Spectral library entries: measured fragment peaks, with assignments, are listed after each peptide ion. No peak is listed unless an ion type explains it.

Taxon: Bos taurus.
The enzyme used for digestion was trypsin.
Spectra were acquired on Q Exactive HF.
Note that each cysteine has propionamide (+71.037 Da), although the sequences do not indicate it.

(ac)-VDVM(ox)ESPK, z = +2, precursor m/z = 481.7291
70.066 [0.105] immonium P
72.081 [0.925] immonium V
84.081 [0.235] immonium K-NH3
114.092 [1.000] a1+
129.103 [0.370] y1-H2O+
142.087 [0.566] b1+
147.113 [0.107] y1+
187.109 [0.257] int DV-CO
215.103 [0.074] int DV
244.165 [0.154] y2+
331.201 [0.101] y3+
607.277 [0.243] y5+
757.370 [0.201] y7-CH4SO+
821.374 [0.275] y7+
Assignment confidence: 99%

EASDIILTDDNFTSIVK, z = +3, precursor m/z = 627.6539
130.085 [0.297] y1-NH3+
147.113 [0.595] y1+
173.092 [0.569] a2+
183.075 [0.346] b2-H2O+
199.180 [0.324] int II-CO
201.087 [0.478] b2+
201.124 [0.459] int SI
203.066 [0.292] int SD
215.138 [0.427] y4-NH3++
227.175 [0.507] int II
246.182 [0.462] y2+
385.134 [1.000] b4-H2O+
403.144 [0.374] b4+
446.296 [0.513] y4+
488.232 [0.290] a5+
498.219 [0.821] b5-H2O+
516.231 [0.597] b5+
547.343 [0.974] y5+
629.315 [0.368] b6+
694.414 [0.630] y6+
808.453 [0.462] y7+
923.486 [0.571] y8+
1038.511 [0.758] y9+
1139.550 [0.762] y10+
Assignment confidence: 99%